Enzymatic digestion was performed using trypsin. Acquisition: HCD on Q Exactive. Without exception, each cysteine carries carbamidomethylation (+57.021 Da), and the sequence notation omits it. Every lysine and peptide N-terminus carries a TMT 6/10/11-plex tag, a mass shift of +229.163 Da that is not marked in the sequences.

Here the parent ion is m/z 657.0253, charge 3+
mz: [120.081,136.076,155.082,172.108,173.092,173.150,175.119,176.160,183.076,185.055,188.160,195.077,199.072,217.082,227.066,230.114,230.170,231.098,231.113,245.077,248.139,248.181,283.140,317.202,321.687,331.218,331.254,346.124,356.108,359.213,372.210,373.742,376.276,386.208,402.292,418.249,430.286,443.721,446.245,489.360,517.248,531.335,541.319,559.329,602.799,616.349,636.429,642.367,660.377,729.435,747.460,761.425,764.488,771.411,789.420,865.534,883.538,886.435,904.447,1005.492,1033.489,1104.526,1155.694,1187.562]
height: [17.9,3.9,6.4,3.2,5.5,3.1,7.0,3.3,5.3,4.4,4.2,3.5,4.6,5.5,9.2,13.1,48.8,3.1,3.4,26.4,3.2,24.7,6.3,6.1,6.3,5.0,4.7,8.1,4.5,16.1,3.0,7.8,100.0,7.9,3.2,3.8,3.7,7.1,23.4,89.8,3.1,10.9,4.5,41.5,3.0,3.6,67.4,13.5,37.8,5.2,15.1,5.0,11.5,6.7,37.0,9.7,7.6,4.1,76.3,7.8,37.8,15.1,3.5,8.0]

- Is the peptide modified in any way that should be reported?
  Modifications to report: none.

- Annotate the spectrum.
  y1: 376.276
y2: 489.360
y3: 636.429
y4: 764.488
y5: 865.534
b1: 359.213
b2: 446.245
b3: 559.329
b4: 660.377
b5: 789.420
b6: 904.447
b7: 1033.489
b8: 1104.526
y4-17: 747.460
b3-18: 541.319
b4-18: 642.367
b5-18: 771.411
b6-18: 886.435
b9-18: 1187.562
a1: 331.218
a2: 418.249
a3: 531.335
a5: 761.425
a7: 1005.492
int. AT-18: 155.082
int. AT: 173.092
int. ED-28: 217.082
int. ED-18: 227.066
int. TQ: 230.114
int. TE: 231.098
int. ED: 245.077
int. TED: 346.124
Imm-F: 120.081
tag ion: 230.170

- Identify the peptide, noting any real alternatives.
  1. ESLTEDEATQFLK 99%

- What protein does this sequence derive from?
  Death-associated protein kinase 3 (DAPK3, O43293), residues 109 to 121.

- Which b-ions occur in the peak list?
  b1, b2, b3, b4, b5, b6, b7 and b8.

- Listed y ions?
  y1, y2, y3, y4 and y5.

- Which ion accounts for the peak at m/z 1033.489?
  The m/z 1033.489 peak is b7, meaning the first 7 residues (ESLTEDE), charge 1+.